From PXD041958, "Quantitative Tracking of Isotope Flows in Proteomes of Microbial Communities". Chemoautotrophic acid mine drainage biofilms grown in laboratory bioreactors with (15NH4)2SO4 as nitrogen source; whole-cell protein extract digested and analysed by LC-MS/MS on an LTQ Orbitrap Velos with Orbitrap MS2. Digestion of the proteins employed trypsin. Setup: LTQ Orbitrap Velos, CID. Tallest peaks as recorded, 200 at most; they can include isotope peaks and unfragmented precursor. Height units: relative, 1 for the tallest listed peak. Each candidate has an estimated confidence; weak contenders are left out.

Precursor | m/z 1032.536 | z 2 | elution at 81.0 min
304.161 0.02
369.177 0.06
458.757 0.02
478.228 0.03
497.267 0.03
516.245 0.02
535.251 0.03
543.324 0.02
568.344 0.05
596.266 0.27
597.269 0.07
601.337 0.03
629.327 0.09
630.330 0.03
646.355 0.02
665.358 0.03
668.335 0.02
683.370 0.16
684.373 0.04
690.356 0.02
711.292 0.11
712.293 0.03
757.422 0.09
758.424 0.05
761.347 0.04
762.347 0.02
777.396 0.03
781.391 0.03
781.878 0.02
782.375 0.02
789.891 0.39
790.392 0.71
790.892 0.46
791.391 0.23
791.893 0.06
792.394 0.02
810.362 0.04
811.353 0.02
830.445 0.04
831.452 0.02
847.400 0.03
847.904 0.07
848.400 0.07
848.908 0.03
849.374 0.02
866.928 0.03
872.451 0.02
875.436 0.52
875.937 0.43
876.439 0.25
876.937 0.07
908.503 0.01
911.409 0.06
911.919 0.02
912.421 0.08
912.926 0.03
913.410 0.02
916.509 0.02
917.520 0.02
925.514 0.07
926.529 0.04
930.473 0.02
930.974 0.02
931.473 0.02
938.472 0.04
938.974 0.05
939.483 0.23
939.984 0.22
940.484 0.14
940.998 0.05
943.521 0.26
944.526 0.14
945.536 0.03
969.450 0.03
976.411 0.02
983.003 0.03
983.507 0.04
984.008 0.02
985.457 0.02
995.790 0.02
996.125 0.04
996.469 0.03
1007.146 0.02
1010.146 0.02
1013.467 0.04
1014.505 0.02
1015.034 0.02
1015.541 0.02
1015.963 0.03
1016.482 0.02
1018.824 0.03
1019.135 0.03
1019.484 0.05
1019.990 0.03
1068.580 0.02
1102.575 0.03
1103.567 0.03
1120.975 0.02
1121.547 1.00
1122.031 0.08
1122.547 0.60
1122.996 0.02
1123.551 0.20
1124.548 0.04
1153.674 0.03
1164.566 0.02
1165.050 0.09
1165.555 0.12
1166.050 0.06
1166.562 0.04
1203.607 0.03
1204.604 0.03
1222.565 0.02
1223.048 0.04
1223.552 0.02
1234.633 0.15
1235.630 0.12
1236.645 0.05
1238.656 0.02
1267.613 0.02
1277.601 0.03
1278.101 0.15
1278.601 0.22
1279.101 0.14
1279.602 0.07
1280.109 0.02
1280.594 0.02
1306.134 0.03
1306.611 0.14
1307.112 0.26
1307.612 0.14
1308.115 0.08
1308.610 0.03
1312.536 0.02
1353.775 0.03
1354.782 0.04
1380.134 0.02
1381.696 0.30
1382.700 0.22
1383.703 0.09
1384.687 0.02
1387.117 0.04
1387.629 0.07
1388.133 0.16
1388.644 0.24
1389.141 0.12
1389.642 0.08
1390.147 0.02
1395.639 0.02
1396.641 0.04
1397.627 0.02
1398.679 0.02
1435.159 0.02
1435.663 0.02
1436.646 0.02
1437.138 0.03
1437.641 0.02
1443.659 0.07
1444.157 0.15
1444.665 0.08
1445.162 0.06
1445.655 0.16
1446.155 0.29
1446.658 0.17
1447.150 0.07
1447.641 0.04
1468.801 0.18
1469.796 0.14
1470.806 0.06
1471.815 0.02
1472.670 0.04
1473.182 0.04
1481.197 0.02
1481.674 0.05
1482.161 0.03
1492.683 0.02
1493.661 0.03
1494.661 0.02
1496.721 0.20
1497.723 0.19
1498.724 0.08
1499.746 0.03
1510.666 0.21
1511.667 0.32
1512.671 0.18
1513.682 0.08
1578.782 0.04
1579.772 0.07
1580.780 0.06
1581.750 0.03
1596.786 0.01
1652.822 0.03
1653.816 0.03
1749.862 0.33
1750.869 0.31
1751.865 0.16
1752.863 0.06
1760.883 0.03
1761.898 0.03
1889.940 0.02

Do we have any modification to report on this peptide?
Yes; deamidation on Q16.

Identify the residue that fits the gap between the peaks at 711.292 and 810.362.
Difference 99.070, in line with valine (V) (residue mass 99.068).

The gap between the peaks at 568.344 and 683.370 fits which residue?
Peak-to-peak difference 115.026; matches aspartate (D), residue mass 115.027.

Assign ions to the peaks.
y9+ = 1121.547 | y13-NH3++ 13C = 790.392 | y9+ 13C = 1122.547 | y15++ = 875.436 | y13-NH3++ 13C2 = 790.892 | y15++ 13C = 875.937 | y13-NH3++ = 789.891 | y15+ = 1749.862 | y15+ 13C = 1750.869 | y11+ = 1381.696 | y4+ = 596.266 | b9+ = 943.521 | y15++ 13C2 = 876.439 | y13-NH3++ 13C3 = 791.391 | y16++ = 939.483 | y11+ 13C = 1382.700 | y16++ 13C = 939.984 | y12+ = 1496.721 | y9+ 13C2 = 1123.551 | y12+ 13C = 1497.723 | b14+ = 1468.801 | b7+ = 683.370 | y15+ 13C2 = 1751.865 | y10+ = 1234.633 | y16++ 13C2 = 940.484 | b14+ 13C = 1469.796 | b9+ 13C = 944.526 | y10+ 13C = 1235.630 | y5+ = 711.292 | int(PGVDFL) = 629.327 | y11+ 13C2 = 1383.703 | y12+ 13C2 = 1498.724 | y15++ 13C3 = 876.937 | y4+ 13C = 597.269 | b9-H2O+ = 925.514 | int(PGVD) = 369.177 | b14+ 13C2 = 1470.806 | y7+ = 911.409 | y15+ 13C3 = 1752.863 | b6+ = 568.344 | b7+ 13C = 684.373 | b8+ = 830.445 | y6+ = 810.362 | y9+ 13C3 = 1124.548 | y17++ 13C = 983.507 | b13+ 13C = 1354.782 | int(PGVDFL) 13C = 630.330 | b13+ = 1353.775 | b9+ 13C2 = 945.536 | y14+ = 1652.822 | y17++ = 983.003 | y5+ 13C = 712.293 | y15-NH3++ = 866.928 | b7-H2O+ = 665.358 | y14+ 13C = 1653.816 | b16-NH3++ = 872.451 | b17+ = 1889.940 | int(PGVDF) = 516.245 | y16-H2O++ = 930.473 | y2+ = 304.161 | y16-H2O++ 13C = 930.974 | y17++ 13C2 = 984.008 | b8+ 13C = 831.452 | b14+ 13C3 = 1471.815 | y16-H2O++ 13C2 = 931.473

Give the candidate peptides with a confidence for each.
{"VSKPGVDFLPLTVDYQ[Deamidated]ER": "high"}